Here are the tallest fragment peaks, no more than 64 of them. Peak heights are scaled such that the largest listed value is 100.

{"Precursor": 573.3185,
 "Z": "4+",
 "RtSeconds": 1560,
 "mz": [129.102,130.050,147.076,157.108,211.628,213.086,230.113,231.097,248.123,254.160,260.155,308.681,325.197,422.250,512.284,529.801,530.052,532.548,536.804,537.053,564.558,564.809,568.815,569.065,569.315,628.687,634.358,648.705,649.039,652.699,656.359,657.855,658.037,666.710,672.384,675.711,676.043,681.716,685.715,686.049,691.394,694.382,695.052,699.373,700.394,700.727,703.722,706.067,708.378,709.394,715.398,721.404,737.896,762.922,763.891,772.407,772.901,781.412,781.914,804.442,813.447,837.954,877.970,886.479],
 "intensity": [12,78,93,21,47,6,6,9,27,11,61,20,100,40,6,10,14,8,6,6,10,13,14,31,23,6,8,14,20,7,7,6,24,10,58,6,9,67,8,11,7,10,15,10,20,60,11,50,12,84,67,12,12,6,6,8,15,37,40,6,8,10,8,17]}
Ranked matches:
1) RPAPPPISGGGYRARPAKAAATQ (prob. 0.99)
PTMs: none
Theoretical neutral mass: 2289.2454 Da
Intensity explained: 60%
From protein: Fibrinogen beta chain (FGB, P02675)
Position in protein: 60-82
Taxon: Homo sapiens
Precursor neutral mass: 2289.245 Da
Marked peaks: 130.05 (y1-NH3); 147.08 (y1); 211.63 (b4 2+); 230.11 (y2-H2O); 231.10 (y2-NH3); 248.12 (y2); 254.16 (b2); 260.16 (b5 2+); 308.68 (b6 2+); 325.20 (b3); 422.25 (b4); 568.82 (parent-H2O 4+); 569.07 (parent-NH3 4+); 569.32 (parent-NH3 4+ isotope); 634.36 (b19 3+); 658.04 (b20 3+); 681.72 (b21 3+); 715.40 (b22 3+); 737.90 (y15 2+); 772.41 (y16-H2O 2+); 772.90 (y16-NH3 2+); 781.41 (y16 2+); 781.91 (y16 2+ isotope); 837.95 (y17 2+); 877.97 (y18-NH3 2+); 886.48 (y18 2+)

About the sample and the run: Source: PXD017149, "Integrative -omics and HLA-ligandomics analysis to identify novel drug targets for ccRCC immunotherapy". The sample analysed here came from Homo sapiens. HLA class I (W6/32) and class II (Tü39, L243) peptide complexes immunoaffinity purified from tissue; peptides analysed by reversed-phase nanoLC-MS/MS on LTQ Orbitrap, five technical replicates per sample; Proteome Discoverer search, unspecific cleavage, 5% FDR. The sample: material: tumor tissue; clinical group: clear cell renal cell carcinoma; extract: HLA class II peptides (Tü39 and L243 immunoprecipitation). A protease was not used on the sample before the peptides were measured. For these measurements the instrument was LTQ Orbitrap and fragmentation was done by HCD.